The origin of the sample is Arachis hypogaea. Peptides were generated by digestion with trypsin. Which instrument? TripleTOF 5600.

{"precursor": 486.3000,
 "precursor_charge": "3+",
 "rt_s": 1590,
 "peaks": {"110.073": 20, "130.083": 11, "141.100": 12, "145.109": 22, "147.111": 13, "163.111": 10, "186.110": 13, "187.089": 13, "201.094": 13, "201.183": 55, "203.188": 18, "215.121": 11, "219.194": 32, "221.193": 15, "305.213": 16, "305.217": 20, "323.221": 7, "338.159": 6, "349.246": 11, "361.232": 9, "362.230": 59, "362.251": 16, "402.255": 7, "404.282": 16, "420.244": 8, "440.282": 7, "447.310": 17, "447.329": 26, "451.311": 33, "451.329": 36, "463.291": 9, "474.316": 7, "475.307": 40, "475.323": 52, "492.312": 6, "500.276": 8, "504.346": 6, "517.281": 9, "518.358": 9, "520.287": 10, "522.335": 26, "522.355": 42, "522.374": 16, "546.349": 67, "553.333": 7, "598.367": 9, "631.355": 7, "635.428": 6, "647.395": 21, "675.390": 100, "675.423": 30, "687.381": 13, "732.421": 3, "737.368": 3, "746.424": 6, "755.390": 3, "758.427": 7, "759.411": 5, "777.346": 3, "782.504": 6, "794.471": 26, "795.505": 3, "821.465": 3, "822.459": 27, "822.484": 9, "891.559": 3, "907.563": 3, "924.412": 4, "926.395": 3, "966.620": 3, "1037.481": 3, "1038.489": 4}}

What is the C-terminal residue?
Lysine, symbol K.

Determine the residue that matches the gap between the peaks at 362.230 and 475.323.
Gap 113.093: leucine or isoleucine (L/I), residue mass 113.084.

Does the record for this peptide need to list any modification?
Yes, this peptide has an iTRAQ 8-plex tag on the N-terminus and an iTRAQ 8-plex tag on K8.

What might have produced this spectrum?
[iTRAQ8plex]-GLAEFIAK[iTRAQ8plex]
Certainty: near certain, 99%
Alternative assignments: n/a

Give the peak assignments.
451.311 [y1], 522.355 [y2], 635.428 [y3], 782.504 [y4], 362.230 [b1], 475.323 [b2], 546.349 [b3], 675.390 [b4], 822.459 [b5], 447.329 [a2], 518.358 [a3], 647.395 [a4]

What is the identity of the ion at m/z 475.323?
m/z 475.323 is assigned as b2, that is, the first 2 residues (GL), charge 1+.

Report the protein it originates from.
Glabrous enhancer-binding protein-like DBD domain-containing protein (Ahy_A06g029584, A0A445CTY4), residues 186 to 193.

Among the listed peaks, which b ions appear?
b1, b2, b3, b4 and b5.

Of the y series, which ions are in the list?
y1, y2, y3 and y4.